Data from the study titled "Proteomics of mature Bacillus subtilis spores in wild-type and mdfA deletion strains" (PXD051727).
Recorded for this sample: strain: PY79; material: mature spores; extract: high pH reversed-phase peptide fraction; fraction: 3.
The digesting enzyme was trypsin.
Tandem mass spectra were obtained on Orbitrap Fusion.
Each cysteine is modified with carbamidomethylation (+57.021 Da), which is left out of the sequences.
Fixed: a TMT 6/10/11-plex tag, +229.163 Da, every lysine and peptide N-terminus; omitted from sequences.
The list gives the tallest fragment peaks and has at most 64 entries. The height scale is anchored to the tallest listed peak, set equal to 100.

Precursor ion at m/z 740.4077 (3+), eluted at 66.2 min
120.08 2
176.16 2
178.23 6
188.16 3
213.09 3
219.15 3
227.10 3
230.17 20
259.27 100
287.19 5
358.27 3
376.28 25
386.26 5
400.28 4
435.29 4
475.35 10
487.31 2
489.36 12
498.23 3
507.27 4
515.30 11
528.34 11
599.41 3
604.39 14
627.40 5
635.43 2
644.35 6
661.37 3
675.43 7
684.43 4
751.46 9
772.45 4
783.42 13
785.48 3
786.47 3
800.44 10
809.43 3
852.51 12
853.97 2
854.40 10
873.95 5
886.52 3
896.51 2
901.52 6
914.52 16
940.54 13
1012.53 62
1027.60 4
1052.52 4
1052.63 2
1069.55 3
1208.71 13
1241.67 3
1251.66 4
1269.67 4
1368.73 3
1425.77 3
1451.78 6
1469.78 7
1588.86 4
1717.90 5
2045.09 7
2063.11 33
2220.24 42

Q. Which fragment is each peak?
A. tag ion = 230.17, b1 = 287.19, y1-H2O = 358.27, y1 = 376.28, b2 = 400.28, y2 = 489.36, b3 = 528.34, a4 = 599.41, y3 = 604.39, b4 = 627.40, y10-H2O^2 = 644.35, y4 = 675.43, b5 = 684.43, b6 = 785.48, a7 = 886.52, b7-H2O = 896.51, y6 = 901.52, b7 = 914.52, b8 = 1027.60

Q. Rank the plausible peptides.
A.
1. GIQVGTEIM[+15.9949]SGPEADIK, probability 99%

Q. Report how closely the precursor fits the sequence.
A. Using the theoretical m/z of 740.4046, one obtains an error of +4.1 ppm.

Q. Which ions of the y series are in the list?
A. y1, y2, y3, y4 and y6.

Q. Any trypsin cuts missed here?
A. No.

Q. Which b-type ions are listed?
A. b1, b2, b3, b4, b5, b6, b7 and b8.